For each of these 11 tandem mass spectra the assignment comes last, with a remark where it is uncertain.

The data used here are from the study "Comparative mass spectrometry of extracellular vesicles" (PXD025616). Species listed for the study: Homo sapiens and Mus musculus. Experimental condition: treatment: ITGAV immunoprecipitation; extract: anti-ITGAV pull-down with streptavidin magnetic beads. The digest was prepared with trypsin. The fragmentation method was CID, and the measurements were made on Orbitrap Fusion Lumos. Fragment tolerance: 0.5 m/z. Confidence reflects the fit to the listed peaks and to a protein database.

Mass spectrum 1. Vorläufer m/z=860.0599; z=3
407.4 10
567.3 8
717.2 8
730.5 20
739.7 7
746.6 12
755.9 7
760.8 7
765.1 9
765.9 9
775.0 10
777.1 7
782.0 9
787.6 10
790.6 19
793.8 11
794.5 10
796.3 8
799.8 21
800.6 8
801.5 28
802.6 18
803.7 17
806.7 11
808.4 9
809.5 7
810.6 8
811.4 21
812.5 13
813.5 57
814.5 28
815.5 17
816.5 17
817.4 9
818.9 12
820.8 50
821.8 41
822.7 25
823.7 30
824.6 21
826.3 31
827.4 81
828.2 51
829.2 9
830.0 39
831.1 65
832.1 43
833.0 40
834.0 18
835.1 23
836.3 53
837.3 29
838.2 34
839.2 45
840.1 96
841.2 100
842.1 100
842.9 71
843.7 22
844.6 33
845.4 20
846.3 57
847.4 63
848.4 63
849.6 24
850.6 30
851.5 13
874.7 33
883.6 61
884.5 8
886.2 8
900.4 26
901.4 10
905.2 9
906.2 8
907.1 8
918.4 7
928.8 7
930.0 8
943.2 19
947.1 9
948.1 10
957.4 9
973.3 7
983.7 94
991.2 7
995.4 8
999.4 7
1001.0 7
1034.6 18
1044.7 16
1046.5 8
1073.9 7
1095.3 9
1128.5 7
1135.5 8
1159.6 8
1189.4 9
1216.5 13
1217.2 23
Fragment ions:
- 407.4: y7²⁺
- 765.9: y14²⁺
- 790.6: b14²⁺
- 813.5: y7
- 814.5: y7 iso1
- 840.1: b15²⁺
- 847.4: y15²⁺
- 883.6: b16²⁺
- 900.4: y8
- 901.4: y8 iso1
- 999.4: y9
- 1044.7: b19²⁺
- 1095.3: b20²⁺
- 1128.5: y10
- 1216.5: b22²⁺ or b11-H2O
Possible sequences:
1. TGQRAQENYEGSEEVSPPQTKDQ (confidence 0.90)
PTMs: none
Formula: C105H164N32O44
Calculated monoisotopic mass: 2577.1579 Da
Backbone bonds with an ion: 8 of 22
Taxon: Homo sapiens
Stretches of unproven order: T1-N8, E10-E13, P17-Q19, K21-Q23

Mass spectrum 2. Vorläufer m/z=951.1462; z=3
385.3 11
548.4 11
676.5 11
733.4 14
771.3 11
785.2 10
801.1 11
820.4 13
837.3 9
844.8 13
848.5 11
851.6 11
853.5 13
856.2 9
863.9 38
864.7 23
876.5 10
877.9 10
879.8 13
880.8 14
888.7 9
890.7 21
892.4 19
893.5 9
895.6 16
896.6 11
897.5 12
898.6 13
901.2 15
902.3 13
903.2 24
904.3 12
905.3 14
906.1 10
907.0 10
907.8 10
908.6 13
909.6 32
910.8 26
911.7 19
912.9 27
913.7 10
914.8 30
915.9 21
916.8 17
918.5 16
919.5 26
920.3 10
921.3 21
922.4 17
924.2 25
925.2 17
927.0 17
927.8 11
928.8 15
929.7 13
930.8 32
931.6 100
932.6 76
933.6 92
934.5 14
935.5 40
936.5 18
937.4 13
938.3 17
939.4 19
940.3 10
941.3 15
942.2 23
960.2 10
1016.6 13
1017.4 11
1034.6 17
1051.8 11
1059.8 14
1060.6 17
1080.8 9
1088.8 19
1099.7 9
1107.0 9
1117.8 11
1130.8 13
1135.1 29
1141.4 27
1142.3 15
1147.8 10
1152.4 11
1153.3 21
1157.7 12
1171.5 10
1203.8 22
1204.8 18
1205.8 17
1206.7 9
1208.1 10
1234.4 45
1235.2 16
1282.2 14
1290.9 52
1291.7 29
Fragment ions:
- 385.3: y3
- 548.4: y4
- 676.5: y6
- 733.4: y7
- 771.3: b13²⁺ or b7-NH3
- 820.4: y8
- 897.5: y16²⁺
- 909.6: b15²⁺
- 935.5: y9
- 936.5: y9 iso1
- 1034.6: y10
- 1088.8: b19²⁺
- 1147.8: y11
- 1171.5: b10
- 1234.4: b22²⁺
- 1290.9: b23²⁺
Possible sequences:
1. AQEIAM[+15.9949]QNRLPC[+57.0215]IYLVDSGGAYLPR (confidence 0.99)
PTMs: oxidation on M6 and carbamidomethylation on C12
Formula: C124H199N35O38S2
Calculated monoisotopic mass: 2850.4157 Da
Backbone bonds with an ion: 11 of 24
Taxon: Homo sapiens
Stretches of unproven order: A1-R9, P11-Y14, G20-A21, P24-R25

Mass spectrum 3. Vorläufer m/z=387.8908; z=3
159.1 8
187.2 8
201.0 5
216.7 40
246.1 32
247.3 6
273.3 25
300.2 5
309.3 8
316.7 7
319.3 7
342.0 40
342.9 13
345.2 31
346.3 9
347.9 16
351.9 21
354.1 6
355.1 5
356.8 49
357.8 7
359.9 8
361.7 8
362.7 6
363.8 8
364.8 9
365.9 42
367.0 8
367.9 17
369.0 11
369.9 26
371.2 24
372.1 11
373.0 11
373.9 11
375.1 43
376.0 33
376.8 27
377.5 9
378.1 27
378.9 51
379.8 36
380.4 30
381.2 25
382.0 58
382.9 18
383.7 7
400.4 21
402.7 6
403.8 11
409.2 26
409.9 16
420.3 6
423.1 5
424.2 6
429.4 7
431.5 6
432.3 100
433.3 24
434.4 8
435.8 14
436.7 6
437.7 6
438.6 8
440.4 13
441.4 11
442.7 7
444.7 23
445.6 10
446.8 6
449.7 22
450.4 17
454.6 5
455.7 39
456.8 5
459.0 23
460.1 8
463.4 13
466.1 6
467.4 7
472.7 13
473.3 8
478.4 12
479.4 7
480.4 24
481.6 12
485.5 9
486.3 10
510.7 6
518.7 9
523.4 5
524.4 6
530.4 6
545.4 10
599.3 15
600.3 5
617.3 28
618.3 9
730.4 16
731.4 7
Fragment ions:
- 216.7: b4²⁺
- 273.3: b5²⁺ or y7³⁺
- 309.3: y5²⁺
- 345.2: b3
- 365.9: y6²⁺
- 382.0: precursor-H2O³⁺
- 432.3: b4
- 433.3: b4 iso1
- 530.4: y4
- 545.4: b5
- 617.3: y5
- 618.3: y5 iso1
- 730.4: y6
- 731.4: y6 iso1
Possible sequences:
1. KTDSLSINKR (confidence 0.75)

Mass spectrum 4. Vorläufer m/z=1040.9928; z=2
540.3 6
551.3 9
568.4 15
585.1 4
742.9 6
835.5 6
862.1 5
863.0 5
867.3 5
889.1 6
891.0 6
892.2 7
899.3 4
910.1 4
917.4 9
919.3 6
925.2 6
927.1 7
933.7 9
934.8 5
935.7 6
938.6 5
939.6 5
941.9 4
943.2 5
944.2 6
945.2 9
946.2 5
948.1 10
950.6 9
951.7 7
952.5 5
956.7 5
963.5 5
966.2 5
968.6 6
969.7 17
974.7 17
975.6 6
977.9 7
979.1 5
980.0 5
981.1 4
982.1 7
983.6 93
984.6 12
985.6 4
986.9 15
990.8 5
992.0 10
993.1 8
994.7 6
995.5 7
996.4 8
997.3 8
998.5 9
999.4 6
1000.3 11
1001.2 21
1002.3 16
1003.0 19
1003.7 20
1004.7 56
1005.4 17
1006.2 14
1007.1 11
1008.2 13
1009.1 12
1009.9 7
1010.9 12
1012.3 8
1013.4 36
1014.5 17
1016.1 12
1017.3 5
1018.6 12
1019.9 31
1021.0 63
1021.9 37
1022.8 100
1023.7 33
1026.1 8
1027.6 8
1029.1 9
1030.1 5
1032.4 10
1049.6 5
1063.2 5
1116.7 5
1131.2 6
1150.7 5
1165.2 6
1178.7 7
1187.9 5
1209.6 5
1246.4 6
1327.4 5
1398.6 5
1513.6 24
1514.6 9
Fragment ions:
- 551.3: b5-NH3
- 568.4: b5
- 835.5: b8
- 933.7: b9-NH3
- 934.8: b9-NH3 iso1
- 948.1: b19²⁺
- 950.6: b9
- 983.6: b20²⁺
- 1032.4: y11
- 1049.6: b10
- 1178.7: b11
- 1246.4: y13
- 1398.6: y15-H2O
- 1513.6: y16
- 1514.6: y16 iso1
Possible sequences:
1. QIRGIPGLDVEDDEEGGGGAP (confidence 0.99)
PTMs: none
Formula: C86H137N25O35
Calculated monoisotopic mass: 2079.9709 Da
Backbone bonds with an ion: 7 of 20
Taxon: Homo sapiens
Stretches of unproven order: Q1-I5, P6-L8, D12-G19

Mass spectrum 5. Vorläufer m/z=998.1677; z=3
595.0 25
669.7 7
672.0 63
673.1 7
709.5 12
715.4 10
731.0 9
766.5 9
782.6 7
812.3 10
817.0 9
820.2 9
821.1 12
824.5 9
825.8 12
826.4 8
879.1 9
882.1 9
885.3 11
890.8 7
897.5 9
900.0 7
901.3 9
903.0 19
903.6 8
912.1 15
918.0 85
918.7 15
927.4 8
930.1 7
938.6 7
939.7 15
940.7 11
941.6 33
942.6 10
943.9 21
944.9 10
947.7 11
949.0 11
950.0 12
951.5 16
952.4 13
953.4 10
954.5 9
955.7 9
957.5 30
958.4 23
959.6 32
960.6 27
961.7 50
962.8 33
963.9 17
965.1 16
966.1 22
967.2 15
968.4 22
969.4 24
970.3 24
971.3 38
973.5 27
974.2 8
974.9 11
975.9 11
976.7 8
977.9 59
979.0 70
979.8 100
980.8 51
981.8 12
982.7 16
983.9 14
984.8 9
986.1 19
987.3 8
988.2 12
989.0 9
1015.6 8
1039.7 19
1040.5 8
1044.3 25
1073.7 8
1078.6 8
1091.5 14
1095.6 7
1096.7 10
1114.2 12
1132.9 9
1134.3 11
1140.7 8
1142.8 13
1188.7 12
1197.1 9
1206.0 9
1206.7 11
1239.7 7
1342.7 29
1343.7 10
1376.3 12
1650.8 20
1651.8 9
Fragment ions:
- 595.0: y12²⁺
- 672.0: y14²⁺
- 709.5: y7
- 715.4: y15²⁺
- 766.5: y8
- 782.6: b16²⁺
- 897.5: y9
- 903.0: b19²⁺
- 918.0: y28³⁺
- 941.6: y29³⁺
- 951.5: b20²⁺ or a10
- 1073.7: y11-H2O
- 1078.6: b11
- 1091.5: y11
- 1114.2: b23²⁺
- 1142.8: b24²⁺
- 1188.7: y12
- 1239.7: b26²⁺
- 1342.7: y14
- 1343.7: y14 iso1
- 1376.3: y28²⁺
- 1650.8: b17
- 1651.8: b17 iso1
Possible sequences:
1. VAAPQDGSPRVPASETSPGPPPMGPPPPSSK (confidence 0.90)
PTMs: none
Formula: C130H206N36O43S
Calculated monoisotopic mass: 2991.4760 Da
Backbone bonds with an ion: 11 of 30
Taxon: Homo sapiens
Stretches of unproven order: V1-A2, P4-V11, P12-T16, P18-G19, P27-K31

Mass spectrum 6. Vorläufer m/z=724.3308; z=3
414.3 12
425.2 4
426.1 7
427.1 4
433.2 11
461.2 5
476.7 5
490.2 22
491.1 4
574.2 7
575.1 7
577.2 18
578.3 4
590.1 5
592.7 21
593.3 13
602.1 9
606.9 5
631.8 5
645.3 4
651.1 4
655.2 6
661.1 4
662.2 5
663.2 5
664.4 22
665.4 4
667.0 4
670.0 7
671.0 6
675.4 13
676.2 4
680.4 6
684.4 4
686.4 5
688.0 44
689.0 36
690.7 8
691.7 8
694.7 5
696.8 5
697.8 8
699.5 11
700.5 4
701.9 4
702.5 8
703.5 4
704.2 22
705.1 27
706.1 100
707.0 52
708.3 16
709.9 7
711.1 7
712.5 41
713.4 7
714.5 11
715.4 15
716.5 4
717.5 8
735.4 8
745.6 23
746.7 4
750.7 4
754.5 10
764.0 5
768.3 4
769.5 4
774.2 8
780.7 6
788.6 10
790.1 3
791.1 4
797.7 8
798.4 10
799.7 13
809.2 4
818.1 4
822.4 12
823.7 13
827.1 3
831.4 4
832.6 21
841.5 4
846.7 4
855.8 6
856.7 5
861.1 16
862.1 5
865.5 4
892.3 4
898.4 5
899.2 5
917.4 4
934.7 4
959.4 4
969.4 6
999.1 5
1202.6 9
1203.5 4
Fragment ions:
- 433.2: y5
- 461.2: b4
- 490.2: y6
- 491.1: y6 iso1
- 574.2: b5
- 577.2: y7
- 578.3: y7 iso1
- 602.1: b12²⁺
- 645.3: b6
- 664.4: y8
- 665.4: y8 iso1
- 675.4: b13²⁺
- 699.5: y16²⁺
- 735.4: y9
- 745.6: b15-H2O²⁺
- 754.5: b15²⁺
- 799.7: y18²⁺
- 822.4: y10
- 831.4: b8
- 832.6: b17-H2O²⁺
- 861.1: b18-H2O²⁺
- 959.4: b10
- 969.4: y11
- 1202.6: b12
- 1203.5: b12 iso1
Possible sequences:
1. [+42.0106]-MESAIAEGGASRFSASSGGGGSR (confidence 0.99)
PTMs: acetylation on the N-terminus
Formula: C86H139N29O35S
Calculated monoisotopic mass: 2169.9709 Da
Backbone bonds with an ion: 13 of 22
Stretches of unproven order: M1-A4, G9-A10, S11-R12, G19-R23

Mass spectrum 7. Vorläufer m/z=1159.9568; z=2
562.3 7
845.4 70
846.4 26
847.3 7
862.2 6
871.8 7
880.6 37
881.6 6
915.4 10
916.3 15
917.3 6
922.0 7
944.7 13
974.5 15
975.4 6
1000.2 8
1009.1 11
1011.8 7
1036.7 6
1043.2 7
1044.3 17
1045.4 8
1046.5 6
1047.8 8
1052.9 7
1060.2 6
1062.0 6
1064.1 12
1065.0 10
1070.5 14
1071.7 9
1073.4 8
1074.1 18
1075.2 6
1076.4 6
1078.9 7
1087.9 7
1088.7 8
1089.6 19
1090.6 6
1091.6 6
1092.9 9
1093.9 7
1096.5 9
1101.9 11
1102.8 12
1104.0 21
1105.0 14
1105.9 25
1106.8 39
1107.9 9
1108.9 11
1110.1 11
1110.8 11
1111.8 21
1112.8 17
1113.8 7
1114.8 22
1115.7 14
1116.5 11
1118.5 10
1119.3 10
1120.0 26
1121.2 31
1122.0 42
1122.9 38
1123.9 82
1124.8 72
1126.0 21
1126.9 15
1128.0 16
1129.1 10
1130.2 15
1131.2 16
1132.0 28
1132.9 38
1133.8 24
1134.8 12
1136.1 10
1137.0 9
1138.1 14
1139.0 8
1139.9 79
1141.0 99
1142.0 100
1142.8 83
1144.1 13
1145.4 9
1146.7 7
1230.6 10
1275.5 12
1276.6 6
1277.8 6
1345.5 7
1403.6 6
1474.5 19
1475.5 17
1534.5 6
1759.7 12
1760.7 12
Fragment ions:
- 562.3: y6
- 845.4: y9
- 846.4: y9 iso1
- 880.6: y17²⁺
- 916.3: b7
- 917.3: b7 iso1
- 944.7: y18²⁺
- 974.5: y10
- 975.4: y10 iso1
- 1009.1: y19²⁺
- 1044.3: b8
- 1045.4: b8 iso1
- 1073.4: y20²⁺
- 1089.6: y11
- 1090.6: y11 iso1
- 1230.6: b10
- 1275.5: y13
- 1276.6: y13 iso1
- 1345.5: b11
- 1403.6: y14
- 1474.5: b12
- 1475.5: b12 iso1
- 1534.5: y15
- 1759.7: y17
- 1760.7: y17 iso1
Possible sequences:
1. [+42.0106]-MEEQPQMQDADEPADSGGEGR (confidence 0.99)
PTMs: acetylation on the N-terminus
Formula: C90H139N27O41S2
Calculated monoisotopic mass: 2317.9063 Da
Backbone bonds with an ion: 11 of 20
Taxon: Homo sapiens
Stretches of unproven order: P5-Q6, D9-A10, P13-D15, S16-R21

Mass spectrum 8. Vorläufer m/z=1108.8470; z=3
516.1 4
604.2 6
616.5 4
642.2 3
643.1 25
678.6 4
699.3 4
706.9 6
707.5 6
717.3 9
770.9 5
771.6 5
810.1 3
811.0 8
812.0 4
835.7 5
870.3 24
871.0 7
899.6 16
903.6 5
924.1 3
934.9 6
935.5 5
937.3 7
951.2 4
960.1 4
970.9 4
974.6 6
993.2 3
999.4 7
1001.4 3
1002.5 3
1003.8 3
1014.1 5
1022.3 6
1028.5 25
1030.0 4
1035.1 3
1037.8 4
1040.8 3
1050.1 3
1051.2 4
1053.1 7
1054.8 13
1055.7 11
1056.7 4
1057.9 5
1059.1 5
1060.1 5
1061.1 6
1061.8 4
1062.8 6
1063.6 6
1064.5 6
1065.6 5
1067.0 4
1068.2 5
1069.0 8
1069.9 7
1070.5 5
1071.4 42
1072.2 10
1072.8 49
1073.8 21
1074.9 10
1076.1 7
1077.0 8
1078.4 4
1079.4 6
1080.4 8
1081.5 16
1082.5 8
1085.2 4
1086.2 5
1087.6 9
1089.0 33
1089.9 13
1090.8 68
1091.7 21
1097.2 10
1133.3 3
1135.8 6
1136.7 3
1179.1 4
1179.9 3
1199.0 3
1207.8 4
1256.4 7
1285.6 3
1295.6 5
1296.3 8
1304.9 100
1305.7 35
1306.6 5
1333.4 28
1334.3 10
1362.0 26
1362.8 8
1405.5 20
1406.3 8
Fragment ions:
- 516.1: b5
- 616.5: y5
- 643.1: y13²⁺
- 717.3: b8
- 870.3: y29³⁺
- 899.6: y20²⁺
- 903.6: y8
- 974.6: y9
- 1028.5: y10-NH3 or y35³⁺
- 1071.4: y24²⁺ or y36³⁺
- 1304.9: y29²⁺
- 1333.4: y30²⁺
- 1362.0: y31²⁺
- 1405.5: y32²⁺
Possible sequences:
1. [+42.0106]-AESGESGGPPGSQDSAAGAEGAGAPAAAASAEPKIMK (confidence 0.99)
PTMs: acetylation on the N-terminus
Formula: C136H218N40O55S
Calculated monoisotopic mass: 3323.5212 Da
Backbone bonds with an ion: 9 of 36
Taxon: Homo sapiens
Stretches of unproven order: A1-E5, P9-A17, G18-A24, P25-A28, S30-E32, P33-K37

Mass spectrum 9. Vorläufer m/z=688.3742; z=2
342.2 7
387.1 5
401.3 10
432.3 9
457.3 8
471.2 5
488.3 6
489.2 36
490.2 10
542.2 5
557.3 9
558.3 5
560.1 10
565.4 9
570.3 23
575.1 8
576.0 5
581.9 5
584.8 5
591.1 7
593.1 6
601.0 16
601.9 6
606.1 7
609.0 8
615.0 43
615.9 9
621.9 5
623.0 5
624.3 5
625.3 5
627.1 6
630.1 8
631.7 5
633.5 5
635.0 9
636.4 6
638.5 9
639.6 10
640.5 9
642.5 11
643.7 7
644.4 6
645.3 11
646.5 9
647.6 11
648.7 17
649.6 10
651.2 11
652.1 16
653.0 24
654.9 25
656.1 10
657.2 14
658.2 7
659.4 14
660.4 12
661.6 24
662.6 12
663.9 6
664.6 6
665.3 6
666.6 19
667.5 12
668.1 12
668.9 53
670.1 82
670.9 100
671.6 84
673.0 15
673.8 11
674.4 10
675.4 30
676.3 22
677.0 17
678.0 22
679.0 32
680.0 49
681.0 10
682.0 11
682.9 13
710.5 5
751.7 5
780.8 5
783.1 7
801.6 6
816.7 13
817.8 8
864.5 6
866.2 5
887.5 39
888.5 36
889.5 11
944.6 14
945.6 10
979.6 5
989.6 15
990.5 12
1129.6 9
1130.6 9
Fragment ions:
- 401.3: y8²⁺
- 432.3: y4
- 488.3: b5
- 489.2: y5
- 490.2: y5 iso1
- 542.2: y6-H2O
- 557.3: b6-H2O
- 560.1: y6
- 615.0: b13²⁺
- 679.0: precursor-H2O²⁺
- 887.5: b9
- 888.5: y9
- 889.5: y9 iso1
- 944.6: b10
- 945.6: b10 iso1
- 989.6: y10
- 990.5: y10 iso1
- 1129.6: b12
Possible sequences:
1. SSLVTSKLAGGQVE (confidence 0.99)
PTMs: none
Formula: C58H102N16O22
Calculated monoisotopic mass: 1374.7355 Da
Backbone bonds with an ion: 8 of 13
Stretches of unproven order: S1-V4, K7-L8, G11-Q12

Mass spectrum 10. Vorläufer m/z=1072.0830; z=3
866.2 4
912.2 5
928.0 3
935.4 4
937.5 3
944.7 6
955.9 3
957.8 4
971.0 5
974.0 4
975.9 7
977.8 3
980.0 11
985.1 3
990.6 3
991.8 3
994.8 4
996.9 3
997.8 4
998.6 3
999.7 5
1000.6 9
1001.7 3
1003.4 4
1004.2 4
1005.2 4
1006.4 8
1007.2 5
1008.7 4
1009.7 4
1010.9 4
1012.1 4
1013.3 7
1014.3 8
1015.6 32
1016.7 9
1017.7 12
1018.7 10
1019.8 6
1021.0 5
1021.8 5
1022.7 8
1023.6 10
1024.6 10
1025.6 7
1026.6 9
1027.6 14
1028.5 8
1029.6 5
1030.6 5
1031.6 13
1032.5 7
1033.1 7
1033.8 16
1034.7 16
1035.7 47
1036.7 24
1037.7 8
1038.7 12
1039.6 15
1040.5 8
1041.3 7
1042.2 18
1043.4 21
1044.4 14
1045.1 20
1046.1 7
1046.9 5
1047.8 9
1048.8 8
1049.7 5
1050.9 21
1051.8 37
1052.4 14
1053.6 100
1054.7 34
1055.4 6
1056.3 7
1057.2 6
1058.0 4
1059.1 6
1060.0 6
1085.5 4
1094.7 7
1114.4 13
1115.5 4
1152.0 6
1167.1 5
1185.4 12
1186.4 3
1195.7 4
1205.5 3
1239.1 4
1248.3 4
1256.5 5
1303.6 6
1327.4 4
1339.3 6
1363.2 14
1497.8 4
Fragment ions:
- 980.0: b20²⁺
- 1015.6: b21²⁺
- 1027.6: y10
- 1028.5: y10 iso1
- 1050.9: b22²⁺
- 1114.4: y11
- 1115.5: y11 iso1
- 1185.4: y12
- 1186.4: y12 iso1
- 1256.5: y13
- 1327.4: y14
- 1363.2: y28²⁺
Possible sequences:
1. SASPFPSGSEHSAQEDGSEAAASDSSEADSDSD (confidence 0.90)
PTMs: none
Formula: C125H184N36O64
Calculated monoisotopic mass: 3213.2250 Da
Backbone bonds with an ion: 6 of 32
Stretches of unproven order: S1-F5, P6-E19, D24-D33

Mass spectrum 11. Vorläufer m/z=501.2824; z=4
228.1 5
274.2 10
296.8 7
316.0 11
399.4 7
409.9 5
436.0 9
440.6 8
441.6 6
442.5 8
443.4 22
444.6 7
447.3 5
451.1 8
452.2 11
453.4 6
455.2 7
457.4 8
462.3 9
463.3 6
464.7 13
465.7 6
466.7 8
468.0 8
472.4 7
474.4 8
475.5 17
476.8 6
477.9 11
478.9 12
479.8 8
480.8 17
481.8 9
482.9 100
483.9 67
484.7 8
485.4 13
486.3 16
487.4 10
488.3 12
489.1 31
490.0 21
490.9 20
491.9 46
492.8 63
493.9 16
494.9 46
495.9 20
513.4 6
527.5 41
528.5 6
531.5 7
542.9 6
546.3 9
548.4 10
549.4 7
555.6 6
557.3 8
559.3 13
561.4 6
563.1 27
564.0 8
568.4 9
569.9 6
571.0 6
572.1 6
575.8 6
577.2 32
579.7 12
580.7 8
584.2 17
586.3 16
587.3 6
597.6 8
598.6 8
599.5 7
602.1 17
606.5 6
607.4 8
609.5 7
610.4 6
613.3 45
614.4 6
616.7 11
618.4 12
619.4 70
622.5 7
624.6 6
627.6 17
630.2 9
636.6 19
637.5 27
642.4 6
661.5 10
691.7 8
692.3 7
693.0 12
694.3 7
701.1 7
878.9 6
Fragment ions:
- 274.2: y2
- 443.4: y8²⁺
- 475.5: b8²⁺
- 478.9: y9²⁺
- 527.5: y10²⁺
- 559.3: b10²⁺
- 563.1: y11²⁺
- 577.2: b16³⁺
- 618.4: y5
- 627.6: y12²⁺ or b12-H2O²⁺
- 636.6: b12²⁺
- 693.0: b13²⁺
Possible sequences:
1. HQKIIEEAPAPGIKSEVR (confidence 0.99)
PTMs: none
Formula: C88H148N26O27
Calculated monoisotopic mass: 2001.1007 Da
Backbone bonds with an ion: 7 of 17
Taxon: Homo sapiens
Stretches of unproven order: H1-E7, P11-G12, K14-E16, V17-R18